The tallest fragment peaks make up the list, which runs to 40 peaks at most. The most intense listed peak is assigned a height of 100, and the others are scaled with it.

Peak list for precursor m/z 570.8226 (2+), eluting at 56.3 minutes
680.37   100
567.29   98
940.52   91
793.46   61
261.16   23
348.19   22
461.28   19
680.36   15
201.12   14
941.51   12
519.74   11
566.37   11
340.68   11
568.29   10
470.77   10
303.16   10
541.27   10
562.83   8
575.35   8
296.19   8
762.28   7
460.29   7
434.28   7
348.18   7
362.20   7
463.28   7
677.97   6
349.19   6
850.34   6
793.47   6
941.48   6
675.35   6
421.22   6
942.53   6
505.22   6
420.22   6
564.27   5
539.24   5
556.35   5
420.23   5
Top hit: TVFLIFSTGR
Conf.: almost certain, 99%
Lower-ranked matches: none
Modifications: none; Formula: C54H85N13O14; Theoretical neutral mass: 1139.6339 Da; Bonds covered: 5 of 9; Protein's organism: Candidatus Lokiarchaeum; Observed mass: 1139.631 Da
What each peak is:
b2 201.12
int(FL) 261.16
b3 348.19
y4 420.22
b4 461.28
y8++ 470.77
b5-H2O 556.35
y5 567.29
y6 680.37
y7 793.46
y8 940.52

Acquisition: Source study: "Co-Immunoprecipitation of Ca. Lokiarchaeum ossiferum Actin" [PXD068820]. The sample is from Candidatus Lokiarchaeum ossiferum. Digestion: trypsin. Spectrometer: timsTOF HT.